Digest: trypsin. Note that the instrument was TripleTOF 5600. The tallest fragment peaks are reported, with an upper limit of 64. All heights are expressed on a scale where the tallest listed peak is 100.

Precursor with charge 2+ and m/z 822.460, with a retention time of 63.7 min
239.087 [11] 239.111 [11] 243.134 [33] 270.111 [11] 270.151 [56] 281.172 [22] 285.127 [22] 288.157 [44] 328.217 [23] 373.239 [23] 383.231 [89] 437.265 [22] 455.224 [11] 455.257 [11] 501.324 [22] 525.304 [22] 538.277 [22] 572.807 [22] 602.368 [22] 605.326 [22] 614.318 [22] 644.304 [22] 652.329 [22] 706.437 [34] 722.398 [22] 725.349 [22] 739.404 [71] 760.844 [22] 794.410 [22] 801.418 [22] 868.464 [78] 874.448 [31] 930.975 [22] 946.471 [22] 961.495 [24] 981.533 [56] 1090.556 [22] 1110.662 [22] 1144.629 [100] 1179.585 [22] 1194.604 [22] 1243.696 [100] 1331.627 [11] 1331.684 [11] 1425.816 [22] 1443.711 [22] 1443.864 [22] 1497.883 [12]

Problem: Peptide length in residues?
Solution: 14 residues.

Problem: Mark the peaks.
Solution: [(1243.696, "y10"), (1144.629, "y9"), (383.231, "b4-H2O"), (868.464, "y7"), (981.533, "y8"), (288.157, "b3"), (722.398, "y12++"), (501.324, "y4"), (572.807, "y9++"), (602.368, "y5")]

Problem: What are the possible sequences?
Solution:
1. SLSIVYIEHTVVQR (confident)